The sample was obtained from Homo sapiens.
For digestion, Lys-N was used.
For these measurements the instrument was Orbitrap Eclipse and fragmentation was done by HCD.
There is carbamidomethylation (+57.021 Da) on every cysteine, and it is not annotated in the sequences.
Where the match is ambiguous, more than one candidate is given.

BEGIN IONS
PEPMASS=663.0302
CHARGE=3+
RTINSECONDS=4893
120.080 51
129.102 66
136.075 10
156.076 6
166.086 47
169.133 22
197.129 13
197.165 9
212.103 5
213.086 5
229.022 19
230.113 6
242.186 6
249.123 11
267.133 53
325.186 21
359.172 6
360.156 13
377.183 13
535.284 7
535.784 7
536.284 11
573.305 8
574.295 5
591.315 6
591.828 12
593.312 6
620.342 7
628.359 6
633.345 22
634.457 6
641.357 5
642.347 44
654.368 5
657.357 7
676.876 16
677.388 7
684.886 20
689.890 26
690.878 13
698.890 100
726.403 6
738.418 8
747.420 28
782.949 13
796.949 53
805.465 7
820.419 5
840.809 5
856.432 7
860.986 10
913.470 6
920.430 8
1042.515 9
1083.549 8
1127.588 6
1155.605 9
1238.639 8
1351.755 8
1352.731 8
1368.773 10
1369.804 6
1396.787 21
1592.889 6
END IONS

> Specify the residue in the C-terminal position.
Phenylalanine, i.e. F.

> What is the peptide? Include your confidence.
KLLEGEENRITIPVQTF
Match probability: 99%
Alternative assignments: none

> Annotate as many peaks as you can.
immonium F = 120.080; y1 = 166.086; b3-H2O 2+ = 169.133; internal-PV = 197.129; internal-QT-H2O = 212.103; internal-QT = 230.113; b2 = 242.186; y2-H2O = 249.123; y2 = 267.133; internal-PVQ = 325.186; y3-H2O = 377.183; b9 2+ = 535.284; b9 2+ isotope = 535.784; y5-H2O = 573.305; y5-NH3 = 574.295; y5 = 591.315; b10 2+ = 591.828; b11-H2O 2+ = 633.345; b11 2+ = 642.347; precursor-NH3 3+ = 657.357; b12-H2O 2+ = 689.890; b12 2+ = 698.890; b13-H2O 2+ = 738.418; b13 2+ = 747.420; b14 2+ = 796.949; b15 2+ = 860.986; b8 = 913.470; b12 = 1396.787; b14 = 1592.889

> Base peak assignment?
Ion b12 2+ is the peak at m/z 698.890: the first 12 residues (KLLEGEENRITI), charge 2+.

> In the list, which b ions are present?
b2, b8, b9, b10, b11, b12, b13, b14 and b15.

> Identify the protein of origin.
Glial fibrillary acidic protein (GFAP, P14136), residues 368 to 384.